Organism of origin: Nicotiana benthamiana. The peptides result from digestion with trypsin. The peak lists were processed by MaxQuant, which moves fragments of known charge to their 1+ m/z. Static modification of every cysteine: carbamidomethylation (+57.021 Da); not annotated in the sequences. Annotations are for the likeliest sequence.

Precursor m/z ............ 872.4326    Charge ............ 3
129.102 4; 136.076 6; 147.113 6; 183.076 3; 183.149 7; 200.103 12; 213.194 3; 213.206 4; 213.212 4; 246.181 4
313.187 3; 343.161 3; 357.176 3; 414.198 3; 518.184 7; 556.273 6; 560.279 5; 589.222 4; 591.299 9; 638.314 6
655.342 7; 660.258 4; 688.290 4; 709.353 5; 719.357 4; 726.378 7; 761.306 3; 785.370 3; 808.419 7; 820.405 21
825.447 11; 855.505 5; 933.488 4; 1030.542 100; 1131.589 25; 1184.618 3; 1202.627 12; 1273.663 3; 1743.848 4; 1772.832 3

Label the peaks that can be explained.
y(1)-H2O = 129.102; y(1) = 147.113; b(2)-NH3 = 183.076; b(2) = 200.103; y(2) = 246.181; b(3) = 313.187; int NEV = 343.161; int LNE = 357.176; int NEVA = 414.198; b(5) = 556.273; y(5) = 591.299; b(6)-NH3 = 638.314; b(6) = 655.342; b(7)-NH3 = 709.353; y(6) = 719.357; b(7) = 726.378; b(8)-NH3 = 808.419; y(7) = 820.405; b(8) = 825.447; y(8) = 933.488; y(9) = 1030.542; y(10) = 1131.589; y(11)-H2O = 1184.618; y(11) = 1202.627; y(12) = 1273.663; y(18)-H2O = 1772.832

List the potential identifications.
AQLNEVAVGGSSNDAATPITQSEEVK
Chance of being right: 0.99
Close rivals: nothing close

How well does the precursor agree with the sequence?
The calculated m/z equals 872.4313; accordingly, the error equals +1.4 ppm.

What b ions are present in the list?
b2, b3, b5, b6, b7 and b8.

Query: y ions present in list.
y1, y2, y5, y6, y7, y8, y9, y10, y11 and y12.